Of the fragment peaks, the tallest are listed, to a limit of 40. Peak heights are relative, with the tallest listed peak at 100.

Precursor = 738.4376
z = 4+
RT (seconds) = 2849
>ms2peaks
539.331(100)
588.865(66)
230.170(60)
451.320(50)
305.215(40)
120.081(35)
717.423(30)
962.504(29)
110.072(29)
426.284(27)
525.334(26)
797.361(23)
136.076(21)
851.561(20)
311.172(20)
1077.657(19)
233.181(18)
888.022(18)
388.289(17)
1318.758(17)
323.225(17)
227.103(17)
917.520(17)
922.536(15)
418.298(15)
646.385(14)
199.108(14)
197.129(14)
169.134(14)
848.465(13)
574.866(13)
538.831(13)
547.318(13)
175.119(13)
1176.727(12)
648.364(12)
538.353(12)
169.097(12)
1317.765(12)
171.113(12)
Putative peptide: [TMTpro]-K[TMTpro]NPEVPVNFAEFSK[TMTpro]K[TMTpro] 90%
Calculated mass: 2949.7434 Da
Mass error: -7.5 ppm
Bond coverage: 5 of 14
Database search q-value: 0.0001
From protein: High mobility group protein B3 (HMGB3, O15347)
Taxon: Homo sapiens
What each peak is: 120.081 = F immonium | 305.215 = intact tag | 311.172 = internal PVN | 426.284 = b2++ | 451.320 = y1 | 539.331 = b4++ | 588.865 = b5++ | 851.561 = b2 | 888.022 = y10++ | 917.520 = b11++ | 1077.657 = b4 | 1176.727 = b5

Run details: This sample is of Homo sapiens origin. Recorded for this sample: strain: LNCaP; material: nuclear lysate. Digestion of the proteins employed trypsin. Instrument: Orbitrap Exploris 480; fragmentation: HCD.